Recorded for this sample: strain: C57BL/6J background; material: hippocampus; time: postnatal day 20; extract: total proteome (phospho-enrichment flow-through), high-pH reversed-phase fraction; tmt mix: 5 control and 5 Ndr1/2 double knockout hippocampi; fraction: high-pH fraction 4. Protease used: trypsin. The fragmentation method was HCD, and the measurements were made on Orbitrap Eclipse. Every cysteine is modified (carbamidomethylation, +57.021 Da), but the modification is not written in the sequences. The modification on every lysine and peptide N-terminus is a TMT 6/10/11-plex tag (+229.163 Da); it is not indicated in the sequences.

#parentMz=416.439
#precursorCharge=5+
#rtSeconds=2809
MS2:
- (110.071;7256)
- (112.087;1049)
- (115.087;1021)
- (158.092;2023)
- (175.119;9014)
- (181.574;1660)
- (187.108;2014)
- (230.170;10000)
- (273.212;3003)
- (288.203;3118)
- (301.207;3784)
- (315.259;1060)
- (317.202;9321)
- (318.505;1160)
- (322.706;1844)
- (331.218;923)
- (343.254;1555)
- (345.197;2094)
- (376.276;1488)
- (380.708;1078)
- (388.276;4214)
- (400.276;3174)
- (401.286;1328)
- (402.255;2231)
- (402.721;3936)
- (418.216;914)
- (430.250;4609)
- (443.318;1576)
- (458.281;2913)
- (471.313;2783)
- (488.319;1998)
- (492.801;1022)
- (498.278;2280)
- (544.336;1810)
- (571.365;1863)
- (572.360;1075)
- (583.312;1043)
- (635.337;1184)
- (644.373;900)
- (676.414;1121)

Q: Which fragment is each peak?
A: 175.119: y_1, 288.203: y_2, 401.286: y_3, 644.373: y_5, 492.801: y_8^2, 301.207: b_1, 430.250: b_2, 583.312: b_8^2, 158.092: y_1-17, 418.216: b_5-17^2, 273.212: a_1, 402.255: a_2, 110.071: imm(H), 112.087: imm(R-17), 230.170: tag ion

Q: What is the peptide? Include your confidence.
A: AEHERELALRNELIR [99%]

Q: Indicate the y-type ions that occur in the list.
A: y1, y2, y3, y5 and y8.

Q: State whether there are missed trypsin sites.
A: Uncut after R5 and R10; total 2.

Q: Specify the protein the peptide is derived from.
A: Spectrin beta chain, non-erythrocytic 1 (Sptbn1, Q62261), residues 402 to 416.

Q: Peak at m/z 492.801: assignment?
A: At m/z 492.801 the ion is y_8^2, which denotes the last 8 residues (ALRNELIR), charge 2+.